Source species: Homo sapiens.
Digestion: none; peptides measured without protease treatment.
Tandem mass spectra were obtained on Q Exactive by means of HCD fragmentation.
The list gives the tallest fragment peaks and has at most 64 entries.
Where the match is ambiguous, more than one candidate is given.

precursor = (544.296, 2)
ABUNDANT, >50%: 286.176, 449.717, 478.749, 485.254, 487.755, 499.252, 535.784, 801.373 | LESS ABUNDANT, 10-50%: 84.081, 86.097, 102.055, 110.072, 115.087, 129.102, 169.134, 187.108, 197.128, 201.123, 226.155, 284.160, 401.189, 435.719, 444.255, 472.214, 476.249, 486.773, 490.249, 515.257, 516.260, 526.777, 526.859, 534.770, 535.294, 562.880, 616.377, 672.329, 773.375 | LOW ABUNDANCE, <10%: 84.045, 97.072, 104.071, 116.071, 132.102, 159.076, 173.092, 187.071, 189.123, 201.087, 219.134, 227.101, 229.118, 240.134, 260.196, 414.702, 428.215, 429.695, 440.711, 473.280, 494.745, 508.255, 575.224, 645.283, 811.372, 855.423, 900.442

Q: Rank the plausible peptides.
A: AERDAREKL
Chance of being right: 0.90

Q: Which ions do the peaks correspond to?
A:
* 84.045 = Imm-E-H2O
* 84.081 = Imm-K-NH3
* 86.097 = Imm-L/I
* 102.055 = Imm-E
* 132.102 = y1
* 173.092 = a2
* 201.087 = b2
* 260.196 = y2
* 414.702 = b7^2+
* 444.255 = y7^2+
* 472.214 = b4
* 478.749 = b8^2+
* 535.294 = p-H2O^2+
* 535.784 = p-NH3^2+
* 616.377 = y5
* 811.372 = b7-NH3

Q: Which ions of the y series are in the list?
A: y1, y2, y5 and y7.

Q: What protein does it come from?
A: Conserved oligomeric Golgi complex subunit 3 (COG3, Q96JB2), residues 14 to 22.